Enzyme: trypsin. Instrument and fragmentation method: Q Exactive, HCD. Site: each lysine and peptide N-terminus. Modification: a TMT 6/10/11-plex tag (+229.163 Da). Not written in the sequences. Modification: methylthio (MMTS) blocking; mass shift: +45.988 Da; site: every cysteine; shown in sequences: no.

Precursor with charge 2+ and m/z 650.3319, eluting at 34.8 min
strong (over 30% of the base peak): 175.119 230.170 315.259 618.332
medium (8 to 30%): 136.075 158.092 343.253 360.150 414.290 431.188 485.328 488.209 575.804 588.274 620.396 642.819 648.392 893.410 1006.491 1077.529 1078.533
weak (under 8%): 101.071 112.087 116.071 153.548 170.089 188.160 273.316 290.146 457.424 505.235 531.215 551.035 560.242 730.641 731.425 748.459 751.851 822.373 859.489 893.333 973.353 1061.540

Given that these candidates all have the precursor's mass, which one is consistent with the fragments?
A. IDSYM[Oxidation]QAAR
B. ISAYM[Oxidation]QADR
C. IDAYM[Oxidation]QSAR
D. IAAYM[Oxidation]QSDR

(D)
A count of matched b and y ions gives 2 for A, 3 for B, 2 for C and 7 for D.

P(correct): 99%
Ion assignments: 618.332: parent-CH4SO^2, 175.119: y_1, 230.170: cleaved tag, 315.259: a_1, 620.396: a_4, 893.410: y_8-CH4SO, 343.253: b_1, 485.328: b_3, 648.392: b_4, 414.290: b_2, 158.092: y_1-NH3, 136.075: Imm-Y, 488.209: y_4-NH3, 360.150: y_3-NH3, 588.274: y_5-CH4SO, 822.373: y_7-CH4SO, 731.425: b_5-CH4SO, 859.489: b_6-CH4SO, 1061.540: b_8-CH4SO, 290.146: y_2, 505.235: y_4, 101.071: Imm-Q, 112.087: Imm-R-NH3